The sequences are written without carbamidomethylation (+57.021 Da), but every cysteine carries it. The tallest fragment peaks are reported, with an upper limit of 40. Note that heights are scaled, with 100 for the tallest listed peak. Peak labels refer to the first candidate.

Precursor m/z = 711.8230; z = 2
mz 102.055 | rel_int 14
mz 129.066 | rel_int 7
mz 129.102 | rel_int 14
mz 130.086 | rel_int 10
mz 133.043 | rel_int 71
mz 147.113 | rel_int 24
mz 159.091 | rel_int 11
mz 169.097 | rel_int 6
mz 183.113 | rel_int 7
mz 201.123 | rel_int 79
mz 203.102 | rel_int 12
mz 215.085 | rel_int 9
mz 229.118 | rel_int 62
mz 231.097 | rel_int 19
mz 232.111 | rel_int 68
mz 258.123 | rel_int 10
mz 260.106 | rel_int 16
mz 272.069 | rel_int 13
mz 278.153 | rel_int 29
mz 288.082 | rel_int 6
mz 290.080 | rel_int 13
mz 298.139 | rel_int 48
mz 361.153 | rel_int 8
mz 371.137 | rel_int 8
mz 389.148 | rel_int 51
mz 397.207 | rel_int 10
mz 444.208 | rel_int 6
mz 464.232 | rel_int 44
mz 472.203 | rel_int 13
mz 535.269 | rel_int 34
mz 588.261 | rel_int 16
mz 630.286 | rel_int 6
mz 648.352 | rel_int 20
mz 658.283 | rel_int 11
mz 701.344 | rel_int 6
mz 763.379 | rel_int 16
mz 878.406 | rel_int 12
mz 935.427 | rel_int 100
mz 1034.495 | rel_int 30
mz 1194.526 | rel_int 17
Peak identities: 147.113 = y1 +K; 278.153 = y2 +M; 464.232 = y3 +W; 535.269 = y4 +A; 648.352 = y5 +I; 763.379 = y6 +D; 878.406 = y7 +D; 935.427 = y8 +G; 1034.495 = y9 +V; 1194.526 = y10 +C; 229.118 = b2 +VE; 389.148 = b3 +C; 129.102 = y1-H2O; 130.086 = y1-NH3; 371.137 = b3-H2O; 201.123 = a2; 361.153 = a3; 232.111 = int(CV-CO); 258.123 = int(AW); 260.106 = int(CV); 272.069 = int(EC-H2O); 288.082 = int(GDD); 290.080 = int(EC); 102.055 = imm. E; 133.043 = imm. C(cam); 159.091 = imm. W
Candidate: VECVGDDIAWMK 99%
Modified residues: only the fixed ones | Calculated monoisotopic mass: 1421.6319 Da | Explained intensity: 81% | Bonds covered: 10 of 11 | Precursor neutral mass: 1421.631 Da

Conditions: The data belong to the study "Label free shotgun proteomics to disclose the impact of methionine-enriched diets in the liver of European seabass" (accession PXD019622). The sample analysed here came from Dicentrarchus labrax. Experimental condition: material: liver; time: 85 days of feeding. Proteins were digested with trypsin. MS/MS acquired on Q Exactive.